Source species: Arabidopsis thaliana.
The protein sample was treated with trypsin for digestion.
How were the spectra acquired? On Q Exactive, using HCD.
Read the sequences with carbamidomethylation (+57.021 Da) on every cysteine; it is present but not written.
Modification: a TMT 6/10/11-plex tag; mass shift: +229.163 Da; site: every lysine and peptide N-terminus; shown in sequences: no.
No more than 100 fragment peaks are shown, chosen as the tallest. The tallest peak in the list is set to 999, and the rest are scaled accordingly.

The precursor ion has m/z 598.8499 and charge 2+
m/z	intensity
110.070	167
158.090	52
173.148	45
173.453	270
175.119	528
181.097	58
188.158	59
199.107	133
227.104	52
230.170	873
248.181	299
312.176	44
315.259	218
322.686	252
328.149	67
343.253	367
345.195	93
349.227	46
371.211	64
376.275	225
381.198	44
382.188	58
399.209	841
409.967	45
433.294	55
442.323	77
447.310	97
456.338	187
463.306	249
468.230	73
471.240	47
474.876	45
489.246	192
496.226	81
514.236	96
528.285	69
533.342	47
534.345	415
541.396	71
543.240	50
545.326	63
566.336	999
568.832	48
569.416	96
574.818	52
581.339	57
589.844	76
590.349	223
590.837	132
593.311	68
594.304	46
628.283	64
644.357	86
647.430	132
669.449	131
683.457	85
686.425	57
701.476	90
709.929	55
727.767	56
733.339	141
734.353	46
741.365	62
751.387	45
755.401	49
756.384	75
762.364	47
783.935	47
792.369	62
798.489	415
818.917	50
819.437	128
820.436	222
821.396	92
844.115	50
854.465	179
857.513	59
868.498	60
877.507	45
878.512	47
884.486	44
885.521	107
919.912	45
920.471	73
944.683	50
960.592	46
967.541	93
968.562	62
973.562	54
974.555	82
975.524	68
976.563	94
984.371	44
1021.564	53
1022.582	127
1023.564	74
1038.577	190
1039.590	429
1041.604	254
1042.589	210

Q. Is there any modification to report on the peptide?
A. Yes, the peptide has deamidation on N5.

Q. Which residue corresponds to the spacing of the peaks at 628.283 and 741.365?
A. The gap is 113.082, which matches leucine or isoleucine (L/I), residue mass 113.084.

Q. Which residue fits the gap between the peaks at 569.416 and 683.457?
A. The peaks are 114.041 apart, matching asparagine (N) with residue mass 114.043.

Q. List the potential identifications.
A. LILNN[Deamidated]SHR
Probability: 99%

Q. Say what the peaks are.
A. whole tag 230.170, y3 399.209, y1 175.119, b5 798.489, b1 343.253, a1 315.259, b2 456.338, immonium H 110.070, b7 1022.582, b6 885.521, b3 569.416, y4 514.236, b4 683.457, y4-H2O 496.226, precursor-H2O++ 589.844, y5 628.283, y6 741.365, b6-NH3 868.498, y3-NH3 382.188, y1-NH3 158.090, y3-H2O 381.198, y2 312.176

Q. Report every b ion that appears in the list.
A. b1, b2, b3, b4, b5, b6 and b7.

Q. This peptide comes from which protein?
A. Presequence protease 1, chloroplastic/mitochondrial (PREP1, Q9LJL3), residues 554 to 561 (other genes whose proteins hold it: 3).